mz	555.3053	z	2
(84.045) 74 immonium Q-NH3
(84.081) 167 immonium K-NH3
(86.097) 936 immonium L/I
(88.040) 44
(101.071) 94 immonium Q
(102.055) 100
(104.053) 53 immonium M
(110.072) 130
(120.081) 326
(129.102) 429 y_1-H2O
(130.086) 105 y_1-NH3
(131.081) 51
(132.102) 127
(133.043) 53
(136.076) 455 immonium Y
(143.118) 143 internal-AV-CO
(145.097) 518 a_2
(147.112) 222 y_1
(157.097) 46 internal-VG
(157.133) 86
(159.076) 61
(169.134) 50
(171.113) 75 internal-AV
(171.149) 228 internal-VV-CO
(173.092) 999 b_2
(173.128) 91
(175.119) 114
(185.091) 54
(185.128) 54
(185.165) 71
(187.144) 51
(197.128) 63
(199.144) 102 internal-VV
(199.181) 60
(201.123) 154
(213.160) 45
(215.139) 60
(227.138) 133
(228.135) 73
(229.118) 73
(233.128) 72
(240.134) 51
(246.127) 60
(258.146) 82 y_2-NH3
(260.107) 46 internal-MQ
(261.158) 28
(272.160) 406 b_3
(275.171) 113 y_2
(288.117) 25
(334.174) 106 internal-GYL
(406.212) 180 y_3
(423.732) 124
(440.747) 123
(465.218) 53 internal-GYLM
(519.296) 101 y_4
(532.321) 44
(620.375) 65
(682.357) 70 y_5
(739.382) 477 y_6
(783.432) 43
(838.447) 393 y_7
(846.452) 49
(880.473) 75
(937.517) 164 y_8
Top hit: TAVVGYLMQK [99%]
Formula: C50H84N12O14S; Precursor error: +0.9 ppm; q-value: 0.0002; Order taken from the database: T1-A2

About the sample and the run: The proteins had been digested by trypsin.